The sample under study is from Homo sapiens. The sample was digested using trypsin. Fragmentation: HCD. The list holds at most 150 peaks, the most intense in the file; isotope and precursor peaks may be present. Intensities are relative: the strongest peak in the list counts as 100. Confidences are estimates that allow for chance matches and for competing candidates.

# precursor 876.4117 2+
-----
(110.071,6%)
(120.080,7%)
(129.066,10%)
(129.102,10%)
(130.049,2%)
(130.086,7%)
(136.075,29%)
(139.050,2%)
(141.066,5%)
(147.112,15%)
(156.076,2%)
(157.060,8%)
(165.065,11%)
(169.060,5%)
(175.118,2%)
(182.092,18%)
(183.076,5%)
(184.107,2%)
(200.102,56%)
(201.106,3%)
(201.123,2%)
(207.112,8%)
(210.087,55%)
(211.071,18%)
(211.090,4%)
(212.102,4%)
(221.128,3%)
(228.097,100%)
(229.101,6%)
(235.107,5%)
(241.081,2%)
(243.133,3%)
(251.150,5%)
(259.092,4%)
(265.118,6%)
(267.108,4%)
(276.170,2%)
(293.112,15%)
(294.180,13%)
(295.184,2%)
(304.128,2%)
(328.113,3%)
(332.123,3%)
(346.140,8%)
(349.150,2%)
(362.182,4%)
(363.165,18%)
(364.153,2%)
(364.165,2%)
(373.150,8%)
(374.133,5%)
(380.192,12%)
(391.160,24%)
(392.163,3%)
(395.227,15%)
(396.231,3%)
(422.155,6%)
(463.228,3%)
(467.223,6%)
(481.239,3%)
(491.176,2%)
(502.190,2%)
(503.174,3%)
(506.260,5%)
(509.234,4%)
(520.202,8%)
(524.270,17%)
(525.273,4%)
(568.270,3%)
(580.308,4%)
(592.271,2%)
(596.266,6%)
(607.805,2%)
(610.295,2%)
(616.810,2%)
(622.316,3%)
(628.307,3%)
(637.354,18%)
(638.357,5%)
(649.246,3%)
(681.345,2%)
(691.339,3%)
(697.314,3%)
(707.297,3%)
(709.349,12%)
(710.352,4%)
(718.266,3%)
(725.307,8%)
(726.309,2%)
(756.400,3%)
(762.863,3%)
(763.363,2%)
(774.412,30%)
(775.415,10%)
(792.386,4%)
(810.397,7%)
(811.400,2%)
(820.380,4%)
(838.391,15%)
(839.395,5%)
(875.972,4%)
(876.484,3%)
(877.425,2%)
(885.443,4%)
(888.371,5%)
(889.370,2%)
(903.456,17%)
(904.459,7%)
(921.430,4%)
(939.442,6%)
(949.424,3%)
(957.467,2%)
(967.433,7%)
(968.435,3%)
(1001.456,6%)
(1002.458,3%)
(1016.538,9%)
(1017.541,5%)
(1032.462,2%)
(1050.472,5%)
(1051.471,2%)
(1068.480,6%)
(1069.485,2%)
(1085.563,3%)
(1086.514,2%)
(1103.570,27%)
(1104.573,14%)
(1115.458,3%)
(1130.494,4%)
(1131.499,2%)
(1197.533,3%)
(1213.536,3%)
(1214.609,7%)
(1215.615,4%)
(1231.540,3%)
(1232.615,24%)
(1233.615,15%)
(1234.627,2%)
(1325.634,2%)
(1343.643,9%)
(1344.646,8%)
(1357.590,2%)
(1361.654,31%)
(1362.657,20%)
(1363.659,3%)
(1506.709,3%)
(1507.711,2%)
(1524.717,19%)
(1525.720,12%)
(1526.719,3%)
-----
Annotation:
y1: 147.112
y2: 294.180
y3: 395.227
y4: 524.270
y5: 637.354
y6: 774.412
y7: 903.456
y8: 1016.538
y9: 1103.570
y10: 1232.615
y10++: 616.810
y11: 1361.654
y12: 1524.717
y12++: 762.863
b1: 157.060
b2: 228.097
b3: 391.160
b4: 520.202
b5: 649.246
b9: 1115.458
b11: 1357.590
y1-H2O: 129.102
y1-NH3: 130.086
y2-H2O: 276.170
y4-H2O: 506.260
y6-H2O: 756.400
y7-H2O: 885.443
y9-H2O: 1085.563
y10-H2O: 1214.609
y10-H2O++: 607.805
y11-H2O: 1343.643
y12-H2O: 1506.709
b2-H2O: 210.087
b2-NH3: 211.071
b3-H2O: 373.150
b3-NH3: 374.133
b4-H2O: 502.190
b4-NH3: 503.174
b6-H2O: 718.266
a1: 129.066
a2: 200.102
a3: 363.165
int SL: 201.123
int AY-CO: 207.112
int AY: 235.107
int EE-H2O: 241.081
int LE: 243.133
int HL: 251.150
int EE: 259.092
int YE-CO: 265.118
int EH: 267.108
int YE: 293.112
int LEH-H2O: 362.182
int LEH: 380.192
int YEE: 422.155
int SLEH: 467.223
int HLET: 481.239
int EHLE: 509.234
Imm-H: 110.071
Imm-F: 120.080
Imm-Y: 136.075
a2 iso1: 201.106
b2-H2O iso1: 211.090
b2 iso1: 229.101
y2 iso1: 295.184
a3 iso1: 364.165
b3 iso1: 392.163
y3 iso1: 396.231
y4 iso1: 525.273
y5 iso1: 638.357
y12++ iso1: 763.363
y6 iso1: 775.415
y7 iso1: 904.459
y8 iso1: 1017.541
y9 iso1: 1104.573
y10-H2O iso1: 1215.615
y10 iso1: 1233.615
y10 iso2: 1234.627
y11-H2O iso1: 1344.646
y11 iso1: 1362.657
y11 iso2: 1363.659
y12-H2O iso1: 1507.711
y12 iso1: 1525.720
y12 iso2: 1526.719
Proposed sequence: (ac)-NAYEESLEHLETFK
Match probability: 99%
Modifications: acetylation on the N-terminus; Molecular formula: C78H114N18O28; Monoisotopic mass: 1750.8050 Da; Bond coverage: 13 of 13